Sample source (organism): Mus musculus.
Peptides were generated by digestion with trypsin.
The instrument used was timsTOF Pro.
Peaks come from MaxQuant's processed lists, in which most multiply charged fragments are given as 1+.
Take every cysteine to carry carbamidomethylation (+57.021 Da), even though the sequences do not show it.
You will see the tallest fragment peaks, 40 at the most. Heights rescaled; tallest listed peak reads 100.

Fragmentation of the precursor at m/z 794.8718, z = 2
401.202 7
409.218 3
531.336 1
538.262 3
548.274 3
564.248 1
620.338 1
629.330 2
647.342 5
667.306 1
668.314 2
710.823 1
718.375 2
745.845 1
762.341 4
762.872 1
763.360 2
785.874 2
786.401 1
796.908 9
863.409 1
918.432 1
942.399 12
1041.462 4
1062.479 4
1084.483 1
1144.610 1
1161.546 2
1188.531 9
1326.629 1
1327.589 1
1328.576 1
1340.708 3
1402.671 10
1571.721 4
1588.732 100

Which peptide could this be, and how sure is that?
GEK(hib)FVM(ox)QEEFSR (0.90)

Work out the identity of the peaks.
b3 (401.202) | y3 (409.218) | y4 (538.262) | b4 (548.274) | b5-H2O (629.330) | b5 (647.342) | y5 (667.306) | p-CH4SO++ (762.872) | p-H2O++ (785.874) | y7 (942.399) | y8 (1041.462) | y9 (1188.531) | b10 (1327.589) | y10 (1402.671) | p (1588.732)